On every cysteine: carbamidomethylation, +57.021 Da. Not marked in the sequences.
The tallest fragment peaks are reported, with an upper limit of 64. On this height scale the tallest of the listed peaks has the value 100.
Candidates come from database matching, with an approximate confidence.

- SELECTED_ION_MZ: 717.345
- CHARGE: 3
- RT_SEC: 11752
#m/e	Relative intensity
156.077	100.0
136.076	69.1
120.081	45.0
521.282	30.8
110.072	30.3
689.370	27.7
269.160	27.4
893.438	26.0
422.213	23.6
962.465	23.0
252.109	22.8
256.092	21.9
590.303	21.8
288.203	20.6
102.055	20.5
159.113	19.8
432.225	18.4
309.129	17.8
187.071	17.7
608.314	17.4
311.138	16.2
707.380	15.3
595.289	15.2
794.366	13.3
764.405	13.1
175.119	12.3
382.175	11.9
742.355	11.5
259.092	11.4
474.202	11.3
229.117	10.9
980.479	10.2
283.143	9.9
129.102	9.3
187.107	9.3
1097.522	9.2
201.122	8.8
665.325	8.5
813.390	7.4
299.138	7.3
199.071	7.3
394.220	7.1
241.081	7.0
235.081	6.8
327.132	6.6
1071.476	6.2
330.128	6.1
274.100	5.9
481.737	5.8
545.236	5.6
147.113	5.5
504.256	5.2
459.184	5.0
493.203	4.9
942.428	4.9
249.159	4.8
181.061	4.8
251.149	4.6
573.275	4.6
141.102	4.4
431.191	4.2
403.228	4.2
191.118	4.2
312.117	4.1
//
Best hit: NHGLVSVGESVEEAFYYIH
Probability correct: 0.99
Mods: none | Molecular formula: C98H140N24O31 | Calculated mass: 2149.0116 Da | Bonds covered: 17 of 18 | Organism: Homo sapiens | Neutral mass: 2149.013 Da
Fragment matches:
ion	m/z
y1	156.077
y2	269.160
y3	432.225
y4	595.289
y5	742.355
y6	813.390
y7	942.428
y8	1071.476
b2	252.109
b3	309.129
b4	422.213
b5	521.282
b6	608.314
b7	707.380
b8	764.405
b9	893.438
b10	980.479
y2-H2O	251.149
b2-NH3	235.081
b5-NH3	504.256
b6-H2O	590.303
b7-H2O	689.370
b10-H2O	962.465
b10-H2O(2+)	481.737
a4	394.220
int VS-CO	159.113
int GE	187.071
int VS	187.107
int VE-CO	201.122
int VE	229.117
int EE-H2O	241.081
int EE	259.092
int FY-CO	283.143
int YY-CO	299.138
int FY	311.138
int EEA-H2O	312.117
int YY	327.132
int EEA	330.128
int AFY	382.175
int FYY	474.202
int AFYY	545.236
Imm-E	102.055
Imm-H	110.072
Imm-F	120.081
Imm-Y	136.076

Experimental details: Derived from Homo sapiens. Sample conditions: material: peripheral blood mononuclear cells; treatment: untreated control; extract: nuclear proteins; method: Q Exactive LC-MS/MS. Dissociation method: HCD.